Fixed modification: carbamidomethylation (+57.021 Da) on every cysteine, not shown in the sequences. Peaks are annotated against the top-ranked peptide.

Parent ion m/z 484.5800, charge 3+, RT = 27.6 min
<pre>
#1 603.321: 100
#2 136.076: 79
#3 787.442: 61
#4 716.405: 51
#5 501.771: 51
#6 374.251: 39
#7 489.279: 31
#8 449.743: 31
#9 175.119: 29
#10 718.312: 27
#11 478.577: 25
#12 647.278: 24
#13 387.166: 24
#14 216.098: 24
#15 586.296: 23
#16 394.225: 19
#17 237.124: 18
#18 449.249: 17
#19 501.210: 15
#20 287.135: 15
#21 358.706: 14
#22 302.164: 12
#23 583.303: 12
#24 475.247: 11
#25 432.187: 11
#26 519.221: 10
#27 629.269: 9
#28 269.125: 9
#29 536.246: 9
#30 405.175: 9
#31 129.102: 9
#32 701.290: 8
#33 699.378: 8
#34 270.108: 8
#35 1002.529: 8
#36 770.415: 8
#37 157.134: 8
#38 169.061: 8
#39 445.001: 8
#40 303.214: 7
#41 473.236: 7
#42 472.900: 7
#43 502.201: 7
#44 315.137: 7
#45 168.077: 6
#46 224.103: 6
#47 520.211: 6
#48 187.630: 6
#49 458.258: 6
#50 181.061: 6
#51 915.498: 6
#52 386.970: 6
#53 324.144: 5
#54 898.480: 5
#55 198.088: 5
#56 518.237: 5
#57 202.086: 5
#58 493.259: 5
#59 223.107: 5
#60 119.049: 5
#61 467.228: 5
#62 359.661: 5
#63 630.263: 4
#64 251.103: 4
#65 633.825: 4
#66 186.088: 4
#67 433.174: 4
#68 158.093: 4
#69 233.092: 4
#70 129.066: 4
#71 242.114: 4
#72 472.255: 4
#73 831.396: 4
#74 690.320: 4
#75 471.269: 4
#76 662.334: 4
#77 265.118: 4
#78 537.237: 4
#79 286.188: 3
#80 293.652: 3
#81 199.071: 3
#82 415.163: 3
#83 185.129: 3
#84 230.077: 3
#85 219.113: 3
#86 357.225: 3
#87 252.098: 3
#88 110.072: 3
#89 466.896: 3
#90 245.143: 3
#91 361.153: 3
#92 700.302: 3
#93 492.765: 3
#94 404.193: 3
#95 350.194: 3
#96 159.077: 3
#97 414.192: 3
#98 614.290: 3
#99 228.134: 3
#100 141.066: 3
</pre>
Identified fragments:
* 175.119 = y1 +R
* 303.214 = y2 +K
* 374.251 = y3 +A
* 187.630 = y3++
* 489.279 = y4 +D
* 245.143 = y4++
* 603.321 = y5 +N
* 302.164 = y5++
* 716.405 = y6 +L
* 358.706 = y6++
* 787.442 = y7 +A
* 394.225 = y7++
* 915.498 = y8 +Q
* 458.258 = y8++
* 1002.529 = y9 +S
* 501.771 = y9++
* 583.303 = y10++ +Y
* 633.825 = y11++ +T
* 662.334 = y12++ +G
* 186.088 = b2 +QG
* 287.135 = b3 +T
* 286.188 = y2-NH3
* 357.225 = y3-NH3
* 471.269 = y4-H2O
* 472.255 = y4-NH3
* 586.296 = y5-NH3
* 293.652 = y5-NH3++
* 699.378 = y6-NH3
* 350.194 = y6-NH3++
* 770.415 = y7-NH3
* 898.480 = y8-NH3
* 449.249 = y8-H2O++
* 449.743 = y8-NH3++
* 492.765 = y9-H2O++
* 493.259 = y9-NH3++
* 168.077 = b2-H2O
* 169.061 = b2-NH3
* 269.125 = b3-H2O
* 270.108 = b3-NH3
* 432.187 = b4-H2O
* 433.174 = b4-NH3
* 519.221 = b5-H2O
* 647.278 = b6-H2O
* 718.312 = b7-H2O
* 831.396 = b8-H2O
* 158.093 = a2
* 478.577 = precursor-H2O+++
* 141.066 = int. GT-H2O
* 157.134 = int. AL-CO
* 159.077 = int. GT
* 185.129 = int. AL
* 198.088 = int. SQ-H2O
* 216.098 = int. SQ
* 223.107 = int. YS-CO
* 228.134 = int. LN
* 230.077 = int. ND
* 233.092 = int. YS-H2O
* 237.124 = int. TY-CO
* 251.103 = int. YS
* 265.118 = int. TY
* 136.076 = Imm-Y
Leading candidate: QGTYSQALNDAKR, probability 99%
Calculated monoisotopic mass: 1450.7165 Da; From protein: FAS-associated factor 2 (FAF2, Q96CS3); Protein positions: 156-168; Taxon: Homo sapiens; Observed mass: 1450.718 Da; Residues the ladder does not order: none

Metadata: Sample species: Homo sapiens. The technique used to fragment the peptides was HCD.